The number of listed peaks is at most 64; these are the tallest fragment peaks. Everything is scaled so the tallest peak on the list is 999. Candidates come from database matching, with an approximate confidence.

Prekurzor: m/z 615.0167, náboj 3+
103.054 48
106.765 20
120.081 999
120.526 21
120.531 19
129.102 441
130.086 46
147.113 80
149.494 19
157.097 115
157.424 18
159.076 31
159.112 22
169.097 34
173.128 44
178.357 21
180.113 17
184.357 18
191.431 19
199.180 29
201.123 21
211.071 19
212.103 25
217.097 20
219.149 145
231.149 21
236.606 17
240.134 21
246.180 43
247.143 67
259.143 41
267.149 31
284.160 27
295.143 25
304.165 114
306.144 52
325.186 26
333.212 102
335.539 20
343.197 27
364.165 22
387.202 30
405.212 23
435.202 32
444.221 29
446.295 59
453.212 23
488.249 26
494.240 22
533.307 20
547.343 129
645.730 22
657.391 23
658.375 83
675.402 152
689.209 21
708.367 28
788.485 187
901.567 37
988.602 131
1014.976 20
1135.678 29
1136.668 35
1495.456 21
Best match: GVFVSAFFSLLQTLSVK
Match probability: 99%
PTMs: none
Matched intensity: 80%
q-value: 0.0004
Species: Mus musculus
Order taken from the database: G1-V2, V4-F7
Fragment assignments:
y1 +K 147.113
y2 +V 246.180
y3 +S 333.212
y4 +L 446.295
y5 +T 547.343
y6 +Q 675.402
y7 +L 788.485
y8 +L 901.567
y9 +S 988.602
y10 +F 1135.678
b2 +GV 157.097
b3 +F 304.165
b7 708.367
y1-NH3 130.086
y6-H2O 657.391
y6-NH3 658.375
a2 129.102
internal-SA 159.076
internal-SL-CO 173.128
internal-SL 201.123
internal-VF-CO 219.149
internal-VF 247.143
internal-FF-CO 267.149
internal-FF 295.143
internal-SAF 306.144
internal-LQT-H2O 325.186
internal-LQT 343.197
internal-FVSA 405.212
internal-SAFF 453.212
imm(F) 120.081

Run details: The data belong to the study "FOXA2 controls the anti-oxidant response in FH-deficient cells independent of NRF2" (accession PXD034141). Biological source: Mus musculus. Experimental condition: strain: Fh1fl/fl cell line; material: cells; genotype: wild type (Fh1 floxed); time: 48 hours culture; extract: RIME immunoprecipitation, on-bead tryptic digest. Digested with trypsin. The spectra come from Q Exactive HF, and fragmentation was by HCD.